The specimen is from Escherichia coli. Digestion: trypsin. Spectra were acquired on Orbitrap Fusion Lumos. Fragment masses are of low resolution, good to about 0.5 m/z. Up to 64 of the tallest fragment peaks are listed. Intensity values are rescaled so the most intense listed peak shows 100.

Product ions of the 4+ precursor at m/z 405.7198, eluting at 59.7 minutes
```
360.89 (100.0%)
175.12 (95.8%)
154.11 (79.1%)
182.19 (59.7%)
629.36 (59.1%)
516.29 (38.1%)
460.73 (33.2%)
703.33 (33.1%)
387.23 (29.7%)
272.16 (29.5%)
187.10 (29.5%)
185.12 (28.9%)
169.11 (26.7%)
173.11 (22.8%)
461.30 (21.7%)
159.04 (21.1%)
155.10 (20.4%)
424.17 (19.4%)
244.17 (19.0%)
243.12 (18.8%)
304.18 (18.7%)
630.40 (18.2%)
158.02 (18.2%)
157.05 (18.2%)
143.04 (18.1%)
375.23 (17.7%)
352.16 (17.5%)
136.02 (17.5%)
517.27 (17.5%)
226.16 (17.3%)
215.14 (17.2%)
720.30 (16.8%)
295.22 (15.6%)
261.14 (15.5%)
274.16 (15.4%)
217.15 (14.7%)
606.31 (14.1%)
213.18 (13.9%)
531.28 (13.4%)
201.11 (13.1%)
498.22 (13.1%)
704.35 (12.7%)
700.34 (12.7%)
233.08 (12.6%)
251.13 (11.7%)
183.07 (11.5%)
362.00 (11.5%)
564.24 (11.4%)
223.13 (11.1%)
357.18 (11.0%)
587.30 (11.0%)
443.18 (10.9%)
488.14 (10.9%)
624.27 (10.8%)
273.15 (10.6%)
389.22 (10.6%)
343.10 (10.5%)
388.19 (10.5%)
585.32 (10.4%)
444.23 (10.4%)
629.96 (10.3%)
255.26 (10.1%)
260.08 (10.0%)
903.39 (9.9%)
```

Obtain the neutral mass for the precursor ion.
By the relation M = (m/z − 1.00728) × 4, M is 1618.850 Da.

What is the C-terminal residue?
Arginine, R.

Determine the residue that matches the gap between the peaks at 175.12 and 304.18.
Here the gap is 129.06, a match for glutamate (E) with its residue mass of 129.04.

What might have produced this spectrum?
1) LMKDVIAEPYRER | 0.99

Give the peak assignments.
136.02 (imm Y), 175.12 (y1), 187.10 (b3^2), 217.15 (a2), 304.18 (y2), 360.89 (y5^2), 460.73 (y7^2), 488.14 (b4), 587.30 (b5), 606.31 (y4-17), 624.27 (y10^2), 700.34 (b6), 703.33 (y5-17), 704.35 (y5-17+i), 720.30 (y5)

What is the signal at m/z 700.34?
That's b6 at m/z 700.34, in other words the first 6 residues (LMKDVI), charge 1+.

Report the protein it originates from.
Homoserine kinase (thrB, Q8XA82), residues 225 to 237.

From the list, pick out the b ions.
b3, b4, b5 and b6.

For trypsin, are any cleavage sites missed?
2 found, after K3 and R11.